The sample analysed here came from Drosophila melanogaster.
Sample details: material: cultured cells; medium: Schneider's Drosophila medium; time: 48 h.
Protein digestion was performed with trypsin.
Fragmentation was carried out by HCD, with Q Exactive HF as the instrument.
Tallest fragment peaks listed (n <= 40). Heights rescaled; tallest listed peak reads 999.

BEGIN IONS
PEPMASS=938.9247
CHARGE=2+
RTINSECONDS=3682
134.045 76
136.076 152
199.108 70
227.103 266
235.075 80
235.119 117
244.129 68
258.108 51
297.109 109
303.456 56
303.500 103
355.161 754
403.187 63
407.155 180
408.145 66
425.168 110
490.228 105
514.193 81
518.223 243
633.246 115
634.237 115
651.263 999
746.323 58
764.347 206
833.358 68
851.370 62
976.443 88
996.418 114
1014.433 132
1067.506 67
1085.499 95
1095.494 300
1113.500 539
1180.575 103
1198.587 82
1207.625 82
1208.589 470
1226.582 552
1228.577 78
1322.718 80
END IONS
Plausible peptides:
* HPWDDISYVIPEQYN[+0.9840]	50%
* HPWDDSIYVIPEQYN[+0.9840]	30%
* HPWDDISYVIPEQYN as its M+1 isotope	10%
* HPWDIDSYVIPEQYN[+0.9840]	5%
Observed mass: 1875.835 Da
Assigned peaks, assuming the first:
134.045,y(1)
297.109,y(2)
425.168,y(3)
235.119,b(2)
851.370,b(7)
1014.433,b(8)
1113.500,b(9)
1226.582,b(10)
407.155,y(3)-18
408.145,y(3)-17
634.237,y(5)-17
403.187,b(3)-18
633.246,b(5)-18
746.323,b(6)-18
833.358,b(7)-18
996.418,b(8)-18
1095.494,b(9)-18
1085.499,a(9)
1198.587,a(10)
199.108,int. PE-28
227.103,int. PE
258.108,int. EQ
355.161,int. PEQ
514.193,int. PWDD
518.223,int. PEQY
136.076,imm(Y)